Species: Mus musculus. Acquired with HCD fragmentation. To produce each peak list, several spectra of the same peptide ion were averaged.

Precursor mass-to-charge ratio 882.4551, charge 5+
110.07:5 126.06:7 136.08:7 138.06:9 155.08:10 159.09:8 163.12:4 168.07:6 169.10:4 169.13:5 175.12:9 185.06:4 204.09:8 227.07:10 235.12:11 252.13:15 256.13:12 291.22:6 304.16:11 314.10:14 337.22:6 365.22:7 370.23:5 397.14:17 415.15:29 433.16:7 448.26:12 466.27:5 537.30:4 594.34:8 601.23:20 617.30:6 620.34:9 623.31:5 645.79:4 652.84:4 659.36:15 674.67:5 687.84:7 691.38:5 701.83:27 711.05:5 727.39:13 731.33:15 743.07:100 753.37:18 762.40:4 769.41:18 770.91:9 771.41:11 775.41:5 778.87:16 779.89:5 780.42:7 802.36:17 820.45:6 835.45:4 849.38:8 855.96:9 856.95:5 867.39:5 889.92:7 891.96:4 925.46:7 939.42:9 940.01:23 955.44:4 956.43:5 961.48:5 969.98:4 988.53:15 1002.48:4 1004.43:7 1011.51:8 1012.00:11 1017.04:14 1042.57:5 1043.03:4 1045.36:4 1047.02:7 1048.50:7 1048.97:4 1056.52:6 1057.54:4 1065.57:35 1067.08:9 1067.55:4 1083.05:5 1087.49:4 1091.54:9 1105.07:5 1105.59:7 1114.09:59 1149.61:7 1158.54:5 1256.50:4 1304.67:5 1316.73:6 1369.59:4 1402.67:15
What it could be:
1. [iTRAQ4plex]-RS[Phospho]PGGTSPPNGGLPGPLTATAAPPGPPAAVSPC[Carbamidomethyl]LGPAAAAGSGLRR (confidence 50%)
2. [iTRAQ4plex]-RSPGGTS[Phospho]PPNGGLPGPLTATAAPPGPPAAVSPC[Carbamidomethyl]LGPAAAAGSGLRR (confidence 35%)
3. none of these (confidence 15%)
Protein: Ataxin-2-like protein (Atxn2l, Q7TQH0)
Protein positions: 26-71
Assigned peaks (best match): 175.12 -> y1, 727.39 -> y15++, 770.91 -> y16++, 855.96 -> y18++, 940.01 -> y20++, 988.53 -> y21++, 659.36 -> y21+++, 1017.04 -> y22++, 1065.57 -> y23++, 1114.09 -> y24++, 743.07 -> y24+++, 1149.61 -> y25++, 867.39 -> b7, 1402.67 -> b13, 701.83 -> b13++, 778.87 -> b15++, 969.98 -> b19++, 1091.54 -> b22++, 762.40 -> y16-NH3++, 1105.59 -> y24-NH3++, 370.23 -> b2-H3PO4, 769.41 -> b7-H3PO4, 849.38 -> b7-H2O, 1304.67 -> b13-H3PO4, 652.84 -> b13-H3PO4++, 925.46 -> b18-H2O++, 961.48 -> b19-NH3++, 1011.51 -> b20-H2O++, 1012.00 -> b20-NH3++, 1047.02 -> b21-H2O++, 155.08 -> internal PG, 169.10 -> internal AP, 252.13 -> internal PGP, 365.22 -> internal LPGP, 466.27 -> internal PGPLT, 537.30 -> internal PGPLTA, 771.41 -> y16++ 13C